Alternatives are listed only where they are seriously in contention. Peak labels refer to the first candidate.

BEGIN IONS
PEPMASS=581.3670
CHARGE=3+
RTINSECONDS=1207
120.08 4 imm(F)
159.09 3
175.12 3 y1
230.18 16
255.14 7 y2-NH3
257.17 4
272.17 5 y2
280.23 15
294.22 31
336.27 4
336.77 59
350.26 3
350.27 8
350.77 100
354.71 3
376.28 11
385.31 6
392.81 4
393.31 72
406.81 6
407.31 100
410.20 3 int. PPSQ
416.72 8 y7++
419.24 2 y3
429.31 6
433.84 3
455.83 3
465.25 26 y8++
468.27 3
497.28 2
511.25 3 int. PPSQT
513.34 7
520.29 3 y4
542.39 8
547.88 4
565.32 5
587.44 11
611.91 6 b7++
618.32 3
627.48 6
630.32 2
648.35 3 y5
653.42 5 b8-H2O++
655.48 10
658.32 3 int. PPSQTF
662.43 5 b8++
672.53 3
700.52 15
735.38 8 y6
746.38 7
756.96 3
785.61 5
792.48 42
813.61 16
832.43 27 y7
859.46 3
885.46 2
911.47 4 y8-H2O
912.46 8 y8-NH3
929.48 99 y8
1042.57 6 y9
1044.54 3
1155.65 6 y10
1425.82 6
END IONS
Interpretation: [TMT6plex]-K[TMT6plex]LIPPSQTFPR, secure, 99%
Modified residues: a TMT 6/10/11-plex tag on the N-terminus and a TMT 6/10/11-plex tag on K1
Molecular formula: C76[13C]8H138N18[15N]2O19
Precursor error: +7.8 ppm
Explained intensity: 28%
Protein: Transaldolase A (talA, P0A869)
Location: 261-271
Residues the ladder does not order: none

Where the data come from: The biological material was derived from Escherichia coli. Sample conditions: strain: DH5-alpha; material: cell lysate digest; medium: LB broth. The protease used was trypsin. Instrument and fragmentation method: Orbitrap Fusion, HCD.